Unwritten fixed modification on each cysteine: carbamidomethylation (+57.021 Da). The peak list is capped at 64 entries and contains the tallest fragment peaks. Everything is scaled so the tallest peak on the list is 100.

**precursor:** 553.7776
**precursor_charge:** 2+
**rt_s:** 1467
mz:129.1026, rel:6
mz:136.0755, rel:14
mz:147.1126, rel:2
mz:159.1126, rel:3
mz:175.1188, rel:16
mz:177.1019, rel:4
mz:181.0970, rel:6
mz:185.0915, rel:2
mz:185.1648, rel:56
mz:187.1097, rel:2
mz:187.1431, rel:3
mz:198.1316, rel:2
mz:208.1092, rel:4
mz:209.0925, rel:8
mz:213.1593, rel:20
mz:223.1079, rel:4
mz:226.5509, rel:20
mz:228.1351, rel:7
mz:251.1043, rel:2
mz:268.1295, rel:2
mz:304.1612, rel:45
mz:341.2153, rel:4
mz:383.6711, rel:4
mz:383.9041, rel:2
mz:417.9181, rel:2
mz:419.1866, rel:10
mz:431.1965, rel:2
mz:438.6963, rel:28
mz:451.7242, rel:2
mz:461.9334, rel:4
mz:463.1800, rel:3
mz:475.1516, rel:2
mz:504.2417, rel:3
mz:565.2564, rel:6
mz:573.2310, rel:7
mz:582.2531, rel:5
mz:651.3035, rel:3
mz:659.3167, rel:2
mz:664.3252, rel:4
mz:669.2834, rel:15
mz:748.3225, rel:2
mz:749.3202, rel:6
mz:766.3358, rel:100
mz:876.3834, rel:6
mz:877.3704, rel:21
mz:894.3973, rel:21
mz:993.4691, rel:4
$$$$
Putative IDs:
* LVQPSYDER 0.99
Mods: none; Monoisotopic mass: 1105.5404 Da; Error: +0.2 ppm; Intensity explained: 79%; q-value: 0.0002; Observed mass: 1105.541 Da; Residues the ladder does not order: none
Peak assignments: 136.0755 -> Y immonium, 175.1188 -> y1, 185.0915 -> internal PS, 185.1648 -> a2, 213.1593 -> b2, 223.1079 -> internal SY-CO, 228.1351 -> internal VQ, 251.1043 -> internal SY, 304.1612 -> y2, 341.2153 -> b3, 383.6711 -> y6²⁺, 419.1866 -> y3, 438.6963 -> y7-H2O²⁺, 463.1800 -> internal PSYD, 582.2531 -> y4, 669.2834 -> y5, 748.3225 -> y6-H2O, 766.3358 -> y6, 876.3834 -> y7-H2O, 877.3704 -> y7-NH3, 894.3973 -> y7, 993.4691 -> y8

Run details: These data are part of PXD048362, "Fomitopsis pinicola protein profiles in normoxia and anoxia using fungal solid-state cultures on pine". Taxonomy: Fomitopsis pinicola. Enzyme: trypsin. MS used: Orbitrap Exploris 480.